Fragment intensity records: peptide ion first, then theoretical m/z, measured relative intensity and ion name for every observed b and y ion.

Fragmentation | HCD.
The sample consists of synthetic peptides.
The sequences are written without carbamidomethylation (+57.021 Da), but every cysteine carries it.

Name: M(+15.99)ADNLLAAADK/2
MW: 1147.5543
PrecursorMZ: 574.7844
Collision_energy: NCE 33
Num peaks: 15
147.113 35 y1
219.080 48 b2
262.140 42 y2
333.177 45 y3
334.107 22 b3
404.214 65 y4
448.150 14 b4
475.251 100 y5
561.234 21 b5
588.335 96 y6
674.318 2 b6
701.419 28 y7
815.462 45 y8
930.489 64 y9
1001.526 28 y10

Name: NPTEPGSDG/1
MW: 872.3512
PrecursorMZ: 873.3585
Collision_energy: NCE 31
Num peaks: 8
212.103 13 b2
278.098 2 y3
313.151 5 b3
335.120 2 y4
432.173 100 y5
442.193 13 b4
561.215 3 y6
759.316 5 y8

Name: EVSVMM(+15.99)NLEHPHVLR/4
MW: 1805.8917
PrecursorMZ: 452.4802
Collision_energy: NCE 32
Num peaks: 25
175.119 18 y1
229.118 8 b2
262.669 8 y4++
288.203 17 y2
311.195 35 y5++
316.150 3 b3
334.194 2 y8+++
379.725 18 y6++
387.271 14 y3
415.219 4 b4
421.221 3 y10+++
444.246 17 y7++
464.901 16 y11+++
500.788 17 y8++
524.330 15 y4
546.259 2 b5
557.809 35 y9++
621.383 100 y5
631.327 32 y10++
642.292 1 b11++
696.847 22 y11++
758.442 21 y6
887.485 12 y7
1000.569 3 y8
1114.612 3 y9

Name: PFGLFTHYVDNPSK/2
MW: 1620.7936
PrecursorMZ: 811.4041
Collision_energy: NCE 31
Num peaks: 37
147.113 21 y1
234.145 20 y2
245.128 38 b2
302.150 100 b3
331.198 97 y3
400.708 1 b7++
415.234 48 b4
445.241 81 y4
480.233 8 y8++
482.240 5 b8++
530.757 8 y9++
531.774 3 b9++
560.267 30 y5
562.302 20 b5
589.287 9 b10++
604.291 12 y10++
646.309 24 b11++
659.336 28 y6
660.833 8 y11++
663.350 10 b6
689.344 58 y12++
694.835 6 b12++
738.351 4 b13++
762.878 56 y13++
800.409 31 b7
822.399 54 y7
959.458 57 y8
963.472 25 b8
1060.506 64 y9
1062.541 18 b9
1177.568 44 b10
1207.574 61 y10
1291.611 44 b11
1320.658 7 y11
1377.680 34 y12
1475.695 3 b13
1524.748 8 y13

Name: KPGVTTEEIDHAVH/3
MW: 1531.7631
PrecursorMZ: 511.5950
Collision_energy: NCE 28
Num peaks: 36
156.077 89 y1
226.155 16 b2
232.124 25 y4++
255.145 13 y2
283.176 1 b3
289.638 17 y5++
326.182 16 y3
346.180 22 y6++
357.195 4 b7++
382.245 7 b4
410.701 10 y7++
421.716 7 b8++
463.241 28 y4
475.222 5 y8++
483.293 5 b5
525.746 6 y9++
535.772 2 b10++
576.270 19 y10++
578.268 43 y5
584.340 9 b6
604.301 14 b11++
625.804 13 y11++
639.820 25 b12++
654.315 26 y12++
689.354 23 b13++
691.352 17 y6
702.841 100 y13++
713.383 17 b7
820.395 11 y7
842.425 31 b8
949.437 6 y8
955.509 3 b9
1050.485 7 y9
1070.536 7 b10
1151.533 10 y10
1250.601 4 y11

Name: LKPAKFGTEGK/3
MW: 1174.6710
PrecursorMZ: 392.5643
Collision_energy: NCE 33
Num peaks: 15
147.113 18 y1
204.134 67 y2
242.186 15 b2
319.661 1 y6++
333.177 13 y3
383.708 20 y7++
419.227 16 y8++
434.225 16 y4
467.753 100 y9++
491.246 56 y5
531.801 5 y10++
638.314 99 y6
766.409 58 y7
837.446 54 y8
934.499 4 y9

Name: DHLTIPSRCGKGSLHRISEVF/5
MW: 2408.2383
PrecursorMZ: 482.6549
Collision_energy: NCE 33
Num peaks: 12
166.086 100 y1
253.093 96 b2
265.155 3 y2
366.177 26 b3
467.225 12 b4
544.298 1 y9++
580.309 2 b5
594.313 3 y5
610.653 2 y16+++
672.690 2 b18+++
677.362 3 b6
715.704 10 b19+++

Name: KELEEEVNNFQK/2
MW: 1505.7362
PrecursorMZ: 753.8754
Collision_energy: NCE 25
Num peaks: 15
147.113 33 y1
258.145 67 b2
275.171 33 y2
371.229 33 b3
500.271 33 b4
650.326 67 y5
749.394 67 y6
857.425 33 b7
878.437 67 y7
1007.479 67 y8
1136.522 67 y9
1232.579 33 b10
1249.606 100 y10
1360.638 33 b11
1378.649 67 y11

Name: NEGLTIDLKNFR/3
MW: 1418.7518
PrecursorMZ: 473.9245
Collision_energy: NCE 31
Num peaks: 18
175.119 8 y1
244.093 29 b2
282.666 16 y4++
301.114 8 b3
322.187 9 y2
339.208 78 y5++
396.722 39 y6++
436.230 66 y3
453.264 65 y7++
503.788 87 y8++
560.330 16 y9++
564.325 53 y4
588.840 45 y10++
653.362 8 y11++
677.409 41 y5
792.436 100 y6
905.520 25 y7
1006.568 22 y8

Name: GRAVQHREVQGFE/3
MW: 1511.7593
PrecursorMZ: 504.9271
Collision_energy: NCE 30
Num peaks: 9
148.060 27 y1
295.129 8 y2
352.150 1 y3
403.231 2 b7++
467.752 5 b8++
517.286 9 b9++
581.315 25 b10++
609.826 100 b11++
683.360 39 b12++

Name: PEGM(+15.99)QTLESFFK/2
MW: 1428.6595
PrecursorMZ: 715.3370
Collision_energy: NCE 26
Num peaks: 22
147.113 31 y1
227.103 94 b2
284.124 17 b3
294.181 51 y2
431.159 23 b4
441.250 17 y3
528.282 60 y4
559.218 17 b5
657.324 43 y5
660.266 9 b6
666.811 9 y11++
770.408 26 y6
773.350 11 b7
871.456 40 y7
902.392 29 b8
989.424 11 b9
999.515 34 y8
1136.493 17 b10
1146.550 9 y9
1203.571 100 y10
1283.561 11 b11
1332.614 23 y11

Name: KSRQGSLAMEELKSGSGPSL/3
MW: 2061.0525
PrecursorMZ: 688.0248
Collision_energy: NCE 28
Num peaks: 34
132.102 32 y1
219.134 10 y2
316.187 48 y3
322.677 6 b6++
373.208 16 y4
379.219 29 b7++
414.738 84 b8++
460.240 6 y5
480.258 71 b9++
517.262 10 y6
544.779 71 b10++
604.294 19 y7
609.301 100 b11++
617.803 6 y12++
653.321 3 y13++
665.843 48 b12++
729.890 19 b13++
732.389 48 y8
757.432 19 b7
773.406 10 b14++
801.917 13 b15++
828.469 45 b8
845.473 48 y9
845.919 19 y17++
873.944 97 b17++
959.509 19 b9
965.986 39 b19++
967.486 10 y19++
974.515 35 y10
1088.552 10 b10
1103.558 35 y11
1217.594 6 b11
1234.598 10 y12
1330.678 3 b12

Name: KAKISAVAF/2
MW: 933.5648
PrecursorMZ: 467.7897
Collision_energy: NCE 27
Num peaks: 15
166.086 100 y1
200.139 3 b2
237.123 92 y2
300.197 1 b6++
328.234 5 b3
336.192 2 y3
349.732 19 b7++
385.250 23 b8++
441.318 6 b4
528.350 4 b5
599.388 21 b6
698.456 100 b7
735.440 5 y7
769.493 71 b8
806.477 10 y8

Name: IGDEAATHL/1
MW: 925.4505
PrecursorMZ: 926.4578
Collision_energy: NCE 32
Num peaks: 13
269.161 100 y2
286.140 8 b3
370.208 53 y3
415.182 5 b4
441.246 22 y4
486.219 9 b5
512.283 9 y5
557.257 7 b6
641.325 13 y6
658.304 10 b7
756.352 3 y7
795.363 34 b8
813.374 21 y8